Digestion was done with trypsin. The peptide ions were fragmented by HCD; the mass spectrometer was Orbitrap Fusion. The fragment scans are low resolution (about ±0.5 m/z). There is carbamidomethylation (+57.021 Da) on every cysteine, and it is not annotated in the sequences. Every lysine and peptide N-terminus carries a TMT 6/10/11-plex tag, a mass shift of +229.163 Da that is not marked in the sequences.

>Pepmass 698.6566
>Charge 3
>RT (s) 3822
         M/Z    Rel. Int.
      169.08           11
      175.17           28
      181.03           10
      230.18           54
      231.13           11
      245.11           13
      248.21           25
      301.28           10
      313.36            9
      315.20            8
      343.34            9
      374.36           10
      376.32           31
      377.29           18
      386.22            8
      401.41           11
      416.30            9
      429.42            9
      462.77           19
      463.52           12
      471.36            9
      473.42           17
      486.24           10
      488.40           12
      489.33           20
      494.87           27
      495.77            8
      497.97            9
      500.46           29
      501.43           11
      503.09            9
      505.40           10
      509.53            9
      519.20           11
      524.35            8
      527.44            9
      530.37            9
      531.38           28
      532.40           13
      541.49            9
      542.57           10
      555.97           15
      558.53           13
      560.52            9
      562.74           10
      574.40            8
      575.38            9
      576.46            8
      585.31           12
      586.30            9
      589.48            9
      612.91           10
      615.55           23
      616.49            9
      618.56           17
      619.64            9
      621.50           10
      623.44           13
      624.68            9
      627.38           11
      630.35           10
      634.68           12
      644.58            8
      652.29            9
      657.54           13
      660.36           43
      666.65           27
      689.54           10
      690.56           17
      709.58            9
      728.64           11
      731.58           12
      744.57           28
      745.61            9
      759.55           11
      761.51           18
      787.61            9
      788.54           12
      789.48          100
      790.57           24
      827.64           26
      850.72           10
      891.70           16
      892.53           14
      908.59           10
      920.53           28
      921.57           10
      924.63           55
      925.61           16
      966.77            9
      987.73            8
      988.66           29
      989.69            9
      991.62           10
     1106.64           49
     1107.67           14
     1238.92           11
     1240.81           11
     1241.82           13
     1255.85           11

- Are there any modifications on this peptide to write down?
  Yes. To report: oxidation on M10.

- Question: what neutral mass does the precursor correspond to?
  Result 2092.948 Da; calc: (m/z − 1.00728) × 3.

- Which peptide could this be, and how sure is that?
  1. GEDEEMADPM[Oxidation]EDVIIR (confidence 0.99)

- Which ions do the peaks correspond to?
  y1 at 175.17; y3 at 401.41; b2 at 416.30; y8(2+) at 494.87; y4 at 500.46; y4 13C at 501.43; b3 at 531.38; b3 13C at 532.40; y5 at 615.55; y5 13C at 616.49; b4 at 660.36; y6 at 744.57; y6 13C at 745.61; a5 at 761.51; b5 at 789.48; b5 13C at 790.57; y7 at 891.70; b6 at 920.53; b6 13C at 921.57; y8 at 988.66; y8 13C at 989.69; b7 at 991.62; b8 at 1106.64; b8 13C at 1107.67

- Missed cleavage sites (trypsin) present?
  The peptide contains none.